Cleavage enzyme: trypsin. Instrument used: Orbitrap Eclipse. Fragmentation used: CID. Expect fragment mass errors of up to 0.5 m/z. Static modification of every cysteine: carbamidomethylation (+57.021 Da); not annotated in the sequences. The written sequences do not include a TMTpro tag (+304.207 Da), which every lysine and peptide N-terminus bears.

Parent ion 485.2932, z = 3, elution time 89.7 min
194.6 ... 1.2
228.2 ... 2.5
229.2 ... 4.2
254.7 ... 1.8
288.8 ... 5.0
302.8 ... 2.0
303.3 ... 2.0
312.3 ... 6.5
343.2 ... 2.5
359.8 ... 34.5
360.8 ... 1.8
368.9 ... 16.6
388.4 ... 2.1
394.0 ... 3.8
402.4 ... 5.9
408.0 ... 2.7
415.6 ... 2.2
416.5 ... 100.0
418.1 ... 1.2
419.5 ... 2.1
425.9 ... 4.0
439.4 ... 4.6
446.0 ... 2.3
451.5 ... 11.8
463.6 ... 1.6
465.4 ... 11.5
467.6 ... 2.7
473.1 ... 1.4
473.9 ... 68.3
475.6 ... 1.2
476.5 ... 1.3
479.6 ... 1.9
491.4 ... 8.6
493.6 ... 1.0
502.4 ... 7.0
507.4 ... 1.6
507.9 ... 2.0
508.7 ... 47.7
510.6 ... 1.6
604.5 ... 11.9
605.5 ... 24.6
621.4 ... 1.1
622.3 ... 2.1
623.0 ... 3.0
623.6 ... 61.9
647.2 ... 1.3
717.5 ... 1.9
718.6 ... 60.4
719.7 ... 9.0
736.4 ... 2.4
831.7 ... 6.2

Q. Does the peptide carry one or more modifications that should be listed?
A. No.

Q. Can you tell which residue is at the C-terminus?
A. Lysine (K)

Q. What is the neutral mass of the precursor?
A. 1452.858 Da, obtained as 3 × (m/z − 1.00728).

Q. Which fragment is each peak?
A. [(451.5, "y1 +K"), (508.7, "y2 +G"), (623.6, "y3 +D"), (312.3, "y3 2+"), (736.4, "y4 +I"), (368.9, "y4 2+"), (425.9, "y5 2+ +N"), (491.4, "b1 +W"), (604.5, "b2 +I"), (718.6, "b3 +N"), (831.7, "b4 +I"), (416.5, "b4 2+"), (473.9, "b5 2+ +D"), (502.4, "b6 2+ +G"), (605.5, "y3-H2O"), (359.8, "b3 2+ or y4-H2O 2+"), (719.7, "b3 13C")]

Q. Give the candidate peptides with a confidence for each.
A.
* WINIDGK, 0.99

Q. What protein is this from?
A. Regulator of G-protein signaling 9 (Rgs9, O54828), residues 362 to 368.

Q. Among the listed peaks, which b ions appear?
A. b1, b2, b3, b4, b5 and b6.

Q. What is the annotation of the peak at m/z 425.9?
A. The signal at m/z 425.9 corresponds to y5 2+, namely the last 5 residues (NIDGK), charge 2+.